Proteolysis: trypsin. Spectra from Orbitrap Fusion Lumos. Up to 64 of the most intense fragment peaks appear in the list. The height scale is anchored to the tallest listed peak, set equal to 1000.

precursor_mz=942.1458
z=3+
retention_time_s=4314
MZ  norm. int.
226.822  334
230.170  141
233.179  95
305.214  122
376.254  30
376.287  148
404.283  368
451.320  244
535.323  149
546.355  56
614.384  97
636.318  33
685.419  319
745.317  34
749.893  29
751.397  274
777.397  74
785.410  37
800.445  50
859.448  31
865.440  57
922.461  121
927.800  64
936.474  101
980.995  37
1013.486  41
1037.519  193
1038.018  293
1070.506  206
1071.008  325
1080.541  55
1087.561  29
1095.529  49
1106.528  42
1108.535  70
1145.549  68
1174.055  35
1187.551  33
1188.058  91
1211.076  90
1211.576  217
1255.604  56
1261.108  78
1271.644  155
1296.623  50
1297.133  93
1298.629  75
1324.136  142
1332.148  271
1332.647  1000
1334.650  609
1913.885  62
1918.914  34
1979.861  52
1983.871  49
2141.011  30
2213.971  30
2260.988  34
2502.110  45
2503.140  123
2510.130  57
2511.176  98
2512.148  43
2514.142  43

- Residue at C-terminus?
  That is lysine (K).

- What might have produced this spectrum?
    (+304.21)-VMTDNGWFAARPSGTEDAYK(+304.21) (firm, 99%)

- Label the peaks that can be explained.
    451.320 y1
  614.384 y2
  685.419 y3
  800.445 y4
  1087.561 y7
  1271.644 y9
  749.893 y11^2
  785.410 y12^2
  1037.519 y16^2
  1145.549 y18^2
  1211.076 y19^2
  404.283 b1
  535.323 b2
  751.397 b4
  865.440 b5
  922.461 b6
  1108.535 b7
  1255.604 b8
  777.397 b11^2
  1070.506 b17^2
  1187.551 b19^2
  376.287 a1
  1080.541 a7
  936.474 precursor-NH3^3
  305.214 intact tag
  1038.018 y16^2 13C
  1071.008 b17^2 13C
  1188.058 b19^2 13C
  1211.576 y19^2 13C

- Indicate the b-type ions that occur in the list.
  b1, b2, b4, b5, b6, b7, b8, b11, b17 and b19.